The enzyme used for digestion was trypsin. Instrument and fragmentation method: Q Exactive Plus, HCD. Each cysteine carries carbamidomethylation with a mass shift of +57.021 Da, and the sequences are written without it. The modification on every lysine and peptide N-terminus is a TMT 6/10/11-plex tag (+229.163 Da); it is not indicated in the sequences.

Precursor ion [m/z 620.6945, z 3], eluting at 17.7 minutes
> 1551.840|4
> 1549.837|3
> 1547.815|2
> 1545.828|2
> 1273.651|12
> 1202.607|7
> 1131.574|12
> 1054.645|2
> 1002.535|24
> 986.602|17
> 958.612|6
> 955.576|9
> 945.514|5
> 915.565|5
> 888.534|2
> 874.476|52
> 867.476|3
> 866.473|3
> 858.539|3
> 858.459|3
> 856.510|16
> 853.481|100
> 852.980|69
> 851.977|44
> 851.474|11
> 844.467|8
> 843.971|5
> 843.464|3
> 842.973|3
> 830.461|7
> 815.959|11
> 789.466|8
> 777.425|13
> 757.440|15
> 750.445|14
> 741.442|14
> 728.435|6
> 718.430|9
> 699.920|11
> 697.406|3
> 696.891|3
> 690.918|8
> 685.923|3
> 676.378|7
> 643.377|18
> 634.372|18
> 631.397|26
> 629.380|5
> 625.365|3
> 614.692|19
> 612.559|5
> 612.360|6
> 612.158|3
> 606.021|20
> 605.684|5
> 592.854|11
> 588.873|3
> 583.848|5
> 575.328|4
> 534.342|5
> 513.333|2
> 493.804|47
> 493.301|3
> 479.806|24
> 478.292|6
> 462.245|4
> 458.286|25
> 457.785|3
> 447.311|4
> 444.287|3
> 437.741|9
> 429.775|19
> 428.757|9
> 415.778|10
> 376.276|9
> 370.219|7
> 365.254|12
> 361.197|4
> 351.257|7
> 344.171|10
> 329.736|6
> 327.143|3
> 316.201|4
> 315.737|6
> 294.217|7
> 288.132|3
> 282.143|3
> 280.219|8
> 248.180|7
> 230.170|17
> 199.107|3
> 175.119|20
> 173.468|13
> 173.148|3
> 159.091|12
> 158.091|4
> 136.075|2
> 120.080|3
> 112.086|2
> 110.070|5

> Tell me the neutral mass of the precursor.
Taking the proton mass 1.00728 off the m/z and then multiplying by 3 gives 1859.062 Da.

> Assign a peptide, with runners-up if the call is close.
KAAEGAPTTLTWR [99%]

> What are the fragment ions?
112.086 immonium R-NH3 | 158.091 y1-NH3+ | 159.091 immonium W | 175.119 y1+ | 199.107 int. PT | 230.170 whole tag | 288.132 int. TW | 294.217 b1++ | 329.736 b2++ | 344.171 y2-NH3+ | 361.197 y2+ | 365.254 b3++ | 429.775 b4++ | 437.741 y7++ | 458.286 b5++ | 462.245 y3+ | 493.804 b6++ | 575.328 y4+ | 583.848 b8-H2O++ | 592.854 b8++ | 614.692 parent-H2O+++ | 634.372 b9-H2O++ | 643.377 b9++ | 676.378 y5+ | 690.918 b10-H2O++ | 699.920 b10++ | 741.442 b11-H2O++ | 750.445 b11++ | 777.425 y6+ | 858.539 b4+ | 874.476 y7+ | 915.565 b5+ | 945.514 y8+ | 958.612 a6+ | 986.602 b6+ | 1002.535 y9+ | 1131.574 y10+ | 1202.607 y11+ | 1273.651 y12+

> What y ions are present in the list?
y1, y2, y3, y4, y5, y6, y7, y8, y9, y10, y11 and y12.

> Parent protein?
Signal recognition particle subunit SRP68 (CTHT_0033730, G0S5V2, Chaetomium thermophilum), residues 242 to 254.